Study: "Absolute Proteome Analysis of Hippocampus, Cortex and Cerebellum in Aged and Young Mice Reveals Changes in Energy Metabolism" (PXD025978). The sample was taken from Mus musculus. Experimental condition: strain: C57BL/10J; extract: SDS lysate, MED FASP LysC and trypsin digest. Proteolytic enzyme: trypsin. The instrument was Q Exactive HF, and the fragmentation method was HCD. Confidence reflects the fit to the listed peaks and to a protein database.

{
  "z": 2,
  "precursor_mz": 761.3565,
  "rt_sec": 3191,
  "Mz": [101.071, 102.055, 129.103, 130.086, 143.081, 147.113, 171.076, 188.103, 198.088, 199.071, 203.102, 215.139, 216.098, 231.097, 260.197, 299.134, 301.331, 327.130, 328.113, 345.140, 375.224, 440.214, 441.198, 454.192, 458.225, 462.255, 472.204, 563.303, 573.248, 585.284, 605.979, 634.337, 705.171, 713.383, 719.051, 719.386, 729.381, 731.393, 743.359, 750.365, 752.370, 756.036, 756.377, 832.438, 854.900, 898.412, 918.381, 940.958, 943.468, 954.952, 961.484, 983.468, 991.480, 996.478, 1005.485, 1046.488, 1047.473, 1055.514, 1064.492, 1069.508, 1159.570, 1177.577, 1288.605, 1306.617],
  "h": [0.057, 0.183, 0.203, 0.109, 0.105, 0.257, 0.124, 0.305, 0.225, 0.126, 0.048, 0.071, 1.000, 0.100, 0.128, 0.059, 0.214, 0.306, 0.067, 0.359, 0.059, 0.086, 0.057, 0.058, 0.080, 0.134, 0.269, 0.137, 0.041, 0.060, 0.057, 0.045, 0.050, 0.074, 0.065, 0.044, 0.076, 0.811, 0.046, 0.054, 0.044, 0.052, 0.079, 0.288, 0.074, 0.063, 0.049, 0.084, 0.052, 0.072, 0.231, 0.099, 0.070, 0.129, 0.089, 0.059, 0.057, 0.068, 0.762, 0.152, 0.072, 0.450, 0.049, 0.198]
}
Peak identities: [(216.098, "b(2)"), (731.393, "y(7)"), (1064.492, "y(10)"), (1177.577, "y(11)"), (345.140, "b(3)"), (327.130, "b(3)-H2O"), (188.103, "a(2)"), (832.438, "y(8)"), (472.204, "int. PATSD"), (147.113, "y(1)"), (961.484, "y(9)"), (198.088, "b(2)-H2O"), (129.103, "y(1)-H2O"), (1306.617, "y(12)"), (102.055, "immonium E"), (563.303, "y(5)"), (462.255, "y(4)"), (260.197, "y(2)"), (199.071, "b(2)-NH3"), (130.086, "y(1)-NH3"), (231.097, "int. TE"), (440.214, "b(4)-H2O"), (458.225, "b(4)"), (713.383, "y(7)-H2O"), (1159.570, "y(11)-H2O"), (328.113, "b(3)-NH3"), (585.284, "int. PATSDI"), (375.224, "y(3)"), (1046.488, "y(10)-H2O"), (1047.473, "y(10)-NH3"), (441.198, "b(4)-NH3"), (943.468, "y(9)-H2O"), (1288.605, "y(12)-H2O"), (203.102, "int. TE-CO"), (634.337, "y(6)")]
Possible identities:
* NTELCETPATSDIK | 99%
PTMs: none
Intensity explained: 77%
Bonds covered: 12 of 13
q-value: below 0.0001
Protein's organism: Mus musculus
Order not shown by the fragments: N1-T2